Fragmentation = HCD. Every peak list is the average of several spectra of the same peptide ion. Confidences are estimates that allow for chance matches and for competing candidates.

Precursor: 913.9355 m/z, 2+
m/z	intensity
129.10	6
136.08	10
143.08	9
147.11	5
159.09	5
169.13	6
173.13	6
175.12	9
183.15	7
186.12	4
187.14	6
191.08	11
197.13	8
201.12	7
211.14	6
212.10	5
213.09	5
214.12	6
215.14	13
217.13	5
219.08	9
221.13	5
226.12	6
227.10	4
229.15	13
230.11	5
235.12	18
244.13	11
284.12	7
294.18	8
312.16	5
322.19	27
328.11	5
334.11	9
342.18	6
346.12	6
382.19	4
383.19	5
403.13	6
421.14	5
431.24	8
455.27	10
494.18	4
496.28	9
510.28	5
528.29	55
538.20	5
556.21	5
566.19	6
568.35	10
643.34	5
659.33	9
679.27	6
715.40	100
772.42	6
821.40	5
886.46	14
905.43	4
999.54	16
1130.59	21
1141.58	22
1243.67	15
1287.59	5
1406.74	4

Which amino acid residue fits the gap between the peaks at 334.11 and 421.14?
Gap 87.03: serine (S), residue mass 87.03.

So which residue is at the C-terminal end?
Lysine, K.

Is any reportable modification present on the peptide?
Negative.

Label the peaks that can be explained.
* 147.11 = y1+
* 294.18 = y2+
* 431.24 = y3+
* 528.29 = y4+
* 659.33 = y5+
* 772.42 = y6+
* 886.46 = y7+
* 999.54 = y8+
* 1130.59 = y9+
* 1243.67 = y10+
* 1406.74 = y11+
* 219.08 = b2+
* 334.11 = b3+
* 421.14 = b4+
* 129.10 = y1-H2O+
* 510.28 = y4-H2O+
* 403.13 = b4-H2O+
* 566.19 = b5-H2O+
* 679.27 = b6-H2O+
* 191.08 = a2+
* 905.43 = precursor-NH3++
* 342.18 = int. LMP
* 382.19 = int. PHF
* 136.08 = immonium Y

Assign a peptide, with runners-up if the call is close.
SMDSYLMLNLMPHFK (firm, 99%)

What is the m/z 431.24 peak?
That peak, m/z 431.24, is y3+: the last 3 residues (HFK), charge 1+.

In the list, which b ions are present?
b2, b3 and b4.

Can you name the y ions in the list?
y1, y2, y3, y4, y5, y6, y7, y8, y9, y10 and y11.